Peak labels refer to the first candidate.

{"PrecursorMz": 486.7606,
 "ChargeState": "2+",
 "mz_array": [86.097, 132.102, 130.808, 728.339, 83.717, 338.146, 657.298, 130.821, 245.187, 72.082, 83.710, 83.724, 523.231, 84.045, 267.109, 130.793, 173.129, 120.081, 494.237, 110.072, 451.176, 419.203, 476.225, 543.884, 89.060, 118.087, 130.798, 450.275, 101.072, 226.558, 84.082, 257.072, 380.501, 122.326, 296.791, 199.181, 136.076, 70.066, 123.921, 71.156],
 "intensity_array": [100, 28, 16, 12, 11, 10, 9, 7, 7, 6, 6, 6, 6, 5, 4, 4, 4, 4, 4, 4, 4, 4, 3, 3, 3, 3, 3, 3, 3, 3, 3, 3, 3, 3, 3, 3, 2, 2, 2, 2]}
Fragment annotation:
  72.082 immonium V
  84.045 immonium E-H2O
  86.097 immonium L/I
  110.072 immonium H
  132.102 y1
  136.076 immonium Y
  245.187 y2
  267.109 b2
  338.146 b3
  419.203 b4-H2O
  476.225 b5-H2O
  494.237 b5
  657.298 b6
  728.339 b7
Rank 1: EHAVGYALL
Estimated probability: 99%
Other candidates: -
Modified residues: none; Molecular formula: C45H69N11O13; Monoisotopic mass: 971.5076 Da; Precursor mass error: -1.0 ppm; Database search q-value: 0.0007

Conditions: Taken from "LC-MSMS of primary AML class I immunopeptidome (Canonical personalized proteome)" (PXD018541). organism=Homo sapiens. The study sought tumor-specific antigens for an anti-leukemia vaccine by deep profiling of MHC class I-presented peptides from primary acute myeloid leukemia samples of 19 patients. Immunopeptidomes were searched against personalized canonical proteomes derived from each patient's RNA sequencing. One patient sample was expanded as a xenograft tumor in immunodeficient mice. These peptides were analyzed without prior protease digestion. Spectrometer: Q Exactive HF.